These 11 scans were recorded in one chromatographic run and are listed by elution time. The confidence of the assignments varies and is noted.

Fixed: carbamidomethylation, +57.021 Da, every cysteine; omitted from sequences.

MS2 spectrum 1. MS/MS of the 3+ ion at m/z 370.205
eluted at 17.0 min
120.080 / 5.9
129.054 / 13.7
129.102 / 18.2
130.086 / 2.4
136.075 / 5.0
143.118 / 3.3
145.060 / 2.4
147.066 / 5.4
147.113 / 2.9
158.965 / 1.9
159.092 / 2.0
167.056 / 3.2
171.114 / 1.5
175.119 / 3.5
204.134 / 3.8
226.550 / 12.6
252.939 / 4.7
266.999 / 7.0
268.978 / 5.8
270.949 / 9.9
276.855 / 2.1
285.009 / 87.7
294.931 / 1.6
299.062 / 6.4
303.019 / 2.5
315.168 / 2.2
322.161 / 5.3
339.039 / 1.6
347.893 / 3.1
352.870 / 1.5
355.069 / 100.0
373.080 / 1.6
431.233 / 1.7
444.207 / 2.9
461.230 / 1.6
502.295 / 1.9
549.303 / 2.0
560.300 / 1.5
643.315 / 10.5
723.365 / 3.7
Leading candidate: SGLKYVQEGK
Confidence: very likely, 90%
Next best: -
Formula: C49H81N13O16; Theoretical neutral mass: 1107.5924 Da; Intensity explained: 14%; Cleavages seen: 6 of 9; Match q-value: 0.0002; Order not shown by the fragments: S1-G2, L3-K4, Q7-E8
Peak assignments:
147.113,y1
204.134,y2
461.230,y4
560.300,y5
723.365,y6
145.060,b2
549.303,b5
129.102,y1-H2O
130.086,y1-NH3
315.168,y3-H2O
444.207,y4-NH3
136.075,immonium Y

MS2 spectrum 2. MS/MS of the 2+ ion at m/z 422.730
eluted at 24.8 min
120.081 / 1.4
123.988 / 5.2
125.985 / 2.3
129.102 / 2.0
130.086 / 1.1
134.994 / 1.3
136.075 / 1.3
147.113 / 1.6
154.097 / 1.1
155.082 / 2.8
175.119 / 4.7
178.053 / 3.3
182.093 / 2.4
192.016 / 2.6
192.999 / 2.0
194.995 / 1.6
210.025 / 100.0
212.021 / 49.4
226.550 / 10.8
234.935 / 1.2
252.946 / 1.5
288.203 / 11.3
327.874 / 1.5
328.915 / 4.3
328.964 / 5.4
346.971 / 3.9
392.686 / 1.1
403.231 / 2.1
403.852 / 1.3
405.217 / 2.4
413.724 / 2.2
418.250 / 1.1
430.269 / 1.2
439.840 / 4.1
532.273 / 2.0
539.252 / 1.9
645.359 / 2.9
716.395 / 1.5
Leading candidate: QALEDIR
Confidence: very likely, 90%
Next best: -
Formula: C35H61N11O13; Theoretical neutral mass: 843.4450 Da; Intensity explained: 12%; Cleavages seen: 6 of 6; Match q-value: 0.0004; Order not shown by the fragments: none
Peak assignments:
175.119,y1
288.203,y2
403.231,y3
532.273,y4
645.359,y5
716.395,y6
182.093,b2-H2O
539.252,b5-H2O
413.724,precursor-H2O^2

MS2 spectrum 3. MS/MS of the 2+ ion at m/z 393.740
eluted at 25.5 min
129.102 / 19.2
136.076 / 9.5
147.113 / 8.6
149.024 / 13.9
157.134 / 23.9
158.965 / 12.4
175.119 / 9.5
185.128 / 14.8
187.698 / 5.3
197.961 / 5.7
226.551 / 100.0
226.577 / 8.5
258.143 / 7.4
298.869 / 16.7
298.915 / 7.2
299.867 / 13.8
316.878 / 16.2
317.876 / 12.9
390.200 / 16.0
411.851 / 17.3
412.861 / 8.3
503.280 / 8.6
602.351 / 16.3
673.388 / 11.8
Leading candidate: LAVLNEK
Confidence: toss-up, 55%
Next best: ALVDLQK - toss-up, 45%
More than one peptide fits the precursor and some of the fragments.
Peak assignments, assuming the first:
147.113,y1
390.200,y3
503.280,y4
602.351,y5
673.388,y6
185.128,b2
129.102,y1-H2O
258.143,y2-H2O
157.134,a2

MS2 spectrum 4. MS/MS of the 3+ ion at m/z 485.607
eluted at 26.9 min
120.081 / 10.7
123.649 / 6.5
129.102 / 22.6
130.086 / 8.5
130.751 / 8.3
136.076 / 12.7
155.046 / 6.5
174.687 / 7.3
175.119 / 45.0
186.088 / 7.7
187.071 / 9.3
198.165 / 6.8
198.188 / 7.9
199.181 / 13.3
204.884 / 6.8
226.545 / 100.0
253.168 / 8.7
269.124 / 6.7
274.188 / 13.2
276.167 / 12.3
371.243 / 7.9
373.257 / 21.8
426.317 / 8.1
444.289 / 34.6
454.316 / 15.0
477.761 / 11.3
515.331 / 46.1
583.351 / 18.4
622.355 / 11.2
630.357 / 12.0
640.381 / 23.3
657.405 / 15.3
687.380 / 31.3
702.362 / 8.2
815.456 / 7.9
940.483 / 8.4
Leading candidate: LRALEGQGDAAVVR
Confidence: near certain, 99%
Next best: -
Formula: C61H107N21O20; Theoretical neutral mass: 1453.8001 Da; Intensity explained: 50%; Cleavages seen: 10 of 13; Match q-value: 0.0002; Order not shown by the fragments: L1-L4
Peak assignments:
175.119,y1
274.188,y2
373.257,y3
444.289,y4
515.331,y5
630.357,y6
687.380,y7
454.316,b4
583.351,b5
640.381,b6
940.483,b9
253.168,b2-NH3
426.317,a4
186.088,internal-GQ
187.071,internal-EG

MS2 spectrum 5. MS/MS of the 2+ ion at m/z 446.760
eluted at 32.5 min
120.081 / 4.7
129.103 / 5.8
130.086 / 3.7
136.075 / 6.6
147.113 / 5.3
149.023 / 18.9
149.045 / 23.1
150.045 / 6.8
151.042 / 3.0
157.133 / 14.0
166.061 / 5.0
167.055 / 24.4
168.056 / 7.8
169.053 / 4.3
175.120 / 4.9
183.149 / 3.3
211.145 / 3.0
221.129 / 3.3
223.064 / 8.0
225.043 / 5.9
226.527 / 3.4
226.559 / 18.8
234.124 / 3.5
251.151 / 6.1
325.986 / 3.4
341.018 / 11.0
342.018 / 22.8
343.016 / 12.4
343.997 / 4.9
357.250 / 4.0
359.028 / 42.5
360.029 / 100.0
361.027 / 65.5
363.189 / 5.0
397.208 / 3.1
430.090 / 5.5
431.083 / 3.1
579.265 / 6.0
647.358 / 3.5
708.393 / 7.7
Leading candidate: AIYTSPIK
Confidence: very likely, 90%
Next best: -
Formula: C42H69N9O12; Theoretical neutral mass: 891.5066 Da; Intensity explained: 10%; Cleavages seen: 3 of 7; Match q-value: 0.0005; Order not shown by the fragments: A1-I2, Y3-S5, P6-I7
Peak assignments:
147.113,y1
357.250,y3
708.393,y6
129.103,y1-H2O
130.086,y1-NH3
157.133,a2
136.075,immonium Y

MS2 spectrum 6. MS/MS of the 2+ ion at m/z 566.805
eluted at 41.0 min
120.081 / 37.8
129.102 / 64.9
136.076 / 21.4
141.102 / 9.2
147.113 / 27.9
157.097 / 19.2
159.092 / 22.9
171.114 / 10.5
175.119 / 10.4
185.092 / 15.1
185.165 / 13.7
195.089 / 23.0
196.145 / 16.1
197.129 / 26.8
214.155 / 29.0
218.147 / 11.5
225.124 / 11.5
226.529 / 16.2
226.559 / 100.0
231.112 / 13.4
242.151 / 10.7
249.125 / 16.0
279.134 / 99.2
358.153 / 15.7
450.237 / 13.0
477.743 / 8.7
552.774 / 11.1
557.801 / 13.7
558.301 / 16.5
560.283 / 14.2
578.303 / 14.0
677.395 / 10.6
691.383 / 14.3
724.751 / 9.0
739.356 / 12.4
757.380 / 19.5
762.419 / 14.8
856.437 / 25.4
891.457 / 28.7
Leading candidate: QLEALQTMAK
Confidence: near certain, 99%
Next best: -
Formula: C48H85N13O16S; Theoretical neutral mass: 1131.5958 Da; Intensity explained: 33%; Cleavages seen: 7 of 9; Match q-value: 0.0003; Order not shown by the fragments: Q1-L2, T7-M8
Peak assignments:
147.113,y1
218.147,y2
450.237,y4
578.303,y5
691.383,y6
762.419,y7
891.457,y8
242.151,b2
129.102,y1-H2O
560.283,y5-H2O
225.124,b2-NH3
214.155,a2
557.801,precursor-H2O^2
558.301,precursor-NH3^2

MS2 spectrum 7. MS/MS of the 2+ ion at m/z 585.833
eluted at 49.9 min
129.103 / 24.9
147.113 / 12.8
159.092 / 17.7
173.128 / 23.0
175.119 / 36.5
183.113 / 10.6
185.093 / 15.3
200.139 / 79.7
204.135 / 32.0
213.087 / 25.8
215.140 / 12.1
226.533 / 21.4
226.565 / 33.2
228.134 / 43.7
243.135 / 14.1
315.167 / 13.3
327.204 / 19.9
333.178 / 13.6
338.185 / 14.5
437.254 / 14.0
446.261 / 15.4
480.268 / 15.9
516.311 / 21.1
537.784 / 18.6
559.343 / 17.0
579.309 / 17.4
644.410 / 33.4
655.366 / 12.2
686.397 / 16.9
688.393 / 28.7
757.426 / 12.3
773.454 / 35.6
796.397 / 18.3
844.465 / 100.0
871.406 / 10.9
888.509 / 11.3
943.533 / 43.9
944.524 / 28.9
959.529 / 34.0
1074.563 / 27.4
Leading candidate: NLVSAAIQQAR
Confidence: near certain, 99%
Next best: -
Formula: C49H87N17O16; Theoretical neutral mass: 1169.6517 Da; Intensity explained: 35%; Cleavages seen: 5 of 10; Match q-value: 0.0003; Order not shown by the fragments: N1-L2, A6-A10
Peak assignments:
175.119,y1
686.397,y6
757.426,y7
844.465,y8
943.533,y9
228.134,b2
327.204,b3
200.139,a2

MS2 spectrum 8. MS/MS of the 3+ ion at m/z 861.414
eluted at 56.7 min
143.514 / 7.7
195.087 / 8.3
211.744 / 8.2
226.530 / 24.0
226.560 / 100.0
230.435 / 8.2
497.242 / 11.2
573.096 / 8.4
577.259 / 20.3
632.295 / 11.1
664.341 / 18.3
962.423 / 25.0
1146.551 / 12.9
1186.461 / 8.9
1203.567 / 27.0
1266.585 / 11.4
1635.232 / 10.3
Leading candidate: GHLENISQNCLIGAINSENGEANK
Confidence: very likely, 90%
Next best: -
Formula: C105H172N34O40S; Theoretical neutral mass: 2581.2191 Da; Intensity explained: 45%; Cleavages seen: 9 of 23; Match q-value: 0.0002; Order not shown by the fragments: G1-H2, L3-I6, S7-N9, A14-I15, N16-E18, N19-K24
Peak assignments:
632.295,y6
962.423,y9
1146.551,y11
1203.567,y12
195.087,b2
664.341,b6
497.242,b9^2
577.259,b10^2
1266.585,b11

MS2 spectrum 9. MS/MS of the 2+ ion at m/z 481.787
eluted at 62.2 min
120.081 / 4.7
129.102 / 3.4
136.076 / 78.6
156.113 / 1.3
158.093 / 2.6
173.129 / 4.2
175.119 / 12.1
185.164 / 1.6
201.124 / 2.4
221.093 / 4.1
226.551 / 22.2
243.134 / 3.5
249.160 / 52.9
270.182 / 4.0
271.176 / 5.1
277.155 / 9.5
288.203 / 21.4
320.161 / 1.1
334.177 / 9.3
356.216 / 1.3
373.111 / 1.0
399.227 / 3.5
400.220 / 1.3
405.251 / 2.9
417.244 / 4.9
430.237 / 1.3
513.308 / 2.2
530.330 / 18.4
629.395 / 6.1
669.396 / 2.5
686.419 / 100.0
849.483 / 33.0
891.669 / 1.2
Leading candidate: LYGVLEIR
Confidence: near certain, 99%
Next best: -
Formula: C45H75N11O12; Theoretical neutral mass: 961.5597 Da; Intensity explained: 89%; Cleavages seen: 7 of 7; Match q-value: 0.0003; Order not shown by the fragments: none
Peak assignments:
175.119,y1
288.203,y2
417.244,y3
530.330,y4
629.395,y5
686.419,y6
849.483,y7
277.155,b2
334.177,b3
158.093,y1-NH3
271.176,y2-NH3
400.220,y3-NH3
513.308,y4-NH3
669.396,y6-NH3
249.160,a2
221.093,internal-YG
243.134,internal-LE
270.182,internal-GVL
320.161,internal-YGV
356.216,internal-LEI
399.227,internal-GVLE
136.076,immonium Y

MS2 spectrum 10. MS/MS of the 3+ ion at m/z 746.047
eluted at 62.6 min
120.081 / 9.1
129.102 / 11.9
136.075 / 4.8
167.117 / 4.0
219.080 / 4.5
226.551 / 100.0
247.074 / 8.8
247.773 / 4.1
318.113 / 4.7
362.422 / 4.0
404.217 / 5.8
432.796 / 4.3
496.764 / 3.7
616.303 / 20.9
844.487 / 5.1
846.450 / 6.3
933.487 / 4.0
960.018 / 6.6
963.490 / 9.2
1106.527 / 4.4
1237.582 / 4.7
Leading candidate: DMAIDKETITQFVKPDGATR
Confidence: toss-up, 60%
Next best: -
Peak assignments:
404.217,y4
616.303,y6
960.018,y17^2
247.074,b2
318.113,b3
219.080,a2
120.081,immonium F

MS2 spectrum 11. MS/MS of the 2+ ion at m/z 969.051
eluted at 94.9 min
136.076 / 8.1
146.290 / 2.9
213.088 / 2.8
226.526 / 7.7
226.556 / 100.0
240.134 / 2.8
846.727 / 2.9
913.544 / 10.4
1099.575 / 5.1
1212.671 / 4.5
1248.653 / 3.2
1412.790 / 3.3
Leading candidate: ATIPAASLLADPELQSLVK
Confidence: toss-up, 60%
Next best: -
Peak assignments:
913.544,y8
1212.671,y11
1412.790,y13

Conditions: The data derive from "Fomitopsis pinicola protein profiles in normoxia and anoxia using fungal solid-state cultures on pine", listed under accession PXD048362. The sample originates from Fomitopsis pinicola. The peptides result from digestion with trypsin. Measurements were performed with Orbitrap Exploris 480 as the instrument.